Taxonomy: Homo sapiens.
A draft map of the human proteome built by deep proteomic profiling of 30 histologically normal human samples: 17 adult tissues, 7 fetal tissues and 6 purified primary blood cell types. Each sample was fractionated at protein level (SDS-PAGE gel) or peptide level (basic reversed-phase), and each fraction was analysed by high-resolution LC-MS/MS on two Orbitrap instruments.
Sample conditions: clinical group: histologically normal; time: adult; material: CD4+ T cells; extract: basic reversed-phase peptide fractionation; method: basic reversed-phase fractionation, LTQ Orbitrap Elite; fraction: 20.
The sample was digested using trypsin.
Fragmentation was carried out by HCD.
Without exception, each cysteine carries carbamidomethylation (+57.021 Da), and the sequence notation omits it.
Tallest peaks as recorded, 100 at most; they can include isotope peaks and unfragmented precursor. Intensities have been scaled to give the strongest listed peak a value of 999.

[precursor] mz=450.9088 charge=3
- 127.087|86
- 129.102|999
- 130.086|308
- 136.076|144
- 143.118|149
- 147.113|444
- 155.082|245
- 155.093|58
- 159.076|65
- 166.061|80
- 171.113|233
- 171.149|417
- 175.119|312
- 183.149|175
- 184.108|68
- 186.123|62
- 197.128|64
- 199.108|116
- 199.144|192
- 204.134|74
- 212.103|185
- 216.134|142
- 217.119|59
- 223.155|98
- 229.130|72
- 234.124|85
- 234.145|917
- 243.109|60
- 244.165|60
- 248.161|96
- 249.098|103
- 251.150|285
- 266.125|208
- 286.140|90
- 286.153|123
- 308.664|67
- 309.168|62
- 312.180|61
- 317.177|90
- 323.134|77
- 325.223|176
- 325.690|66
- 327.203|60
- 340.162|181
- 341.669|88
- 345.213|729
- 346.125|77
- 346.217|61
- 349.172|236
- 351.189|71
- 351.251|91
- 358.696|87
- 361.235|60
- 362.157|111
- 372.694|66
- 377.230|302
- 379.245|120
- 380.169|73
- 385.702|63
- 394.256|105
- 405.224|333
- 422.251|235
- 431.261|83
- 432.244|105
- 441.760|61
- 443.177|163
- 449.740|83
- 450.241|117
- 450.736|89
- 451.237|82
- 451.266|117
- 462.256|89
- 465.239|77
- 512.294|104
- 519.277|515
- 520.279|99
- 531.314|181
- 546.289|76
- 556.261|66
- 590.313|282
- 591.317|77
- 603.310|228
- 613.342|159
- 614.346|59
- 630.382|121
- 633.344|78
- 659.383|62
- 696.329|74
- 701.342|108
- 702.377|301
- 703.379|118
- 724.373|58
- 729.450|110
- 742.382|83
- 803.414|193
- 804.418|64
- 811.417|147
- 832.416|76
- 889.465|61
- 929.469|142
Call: [+43.0058]-KLHPNQAGLDSK [0.99]
PTMs: carbamylation on the N-terminus; Calculated mass: 1349.7052 Da; Bond coverage: 9 of 11; Organism: Homo sapiens; Order not shown by the fragments: K1-H3
Annotation: 147.113: y1, 234.145: y2, 349.172: y3, 462.256: y4, 519.277: y5, 590.313: y6, 832.416: y8, 929.469: y9, 465.239: y9(2+), 422.251: b3, 633.344: b5, 317.177: b5(2+), 889.465: b8, 129.102: y1-H2O, 130.086: y1-NH3, 216.134: y2-H2O, 217.119: y2-NH3, 701.342: y7-NH3, 405.224: b3-NH3, 251.150: b4-H2O(2+), 308.664: b5-NH3(2+), 372.694: b6-NH3(2+), 394.256: a3, 286.140: int(GLD), 340.162: int(PNQ), 520.279: y5 isotope, 591.317: y6 isotope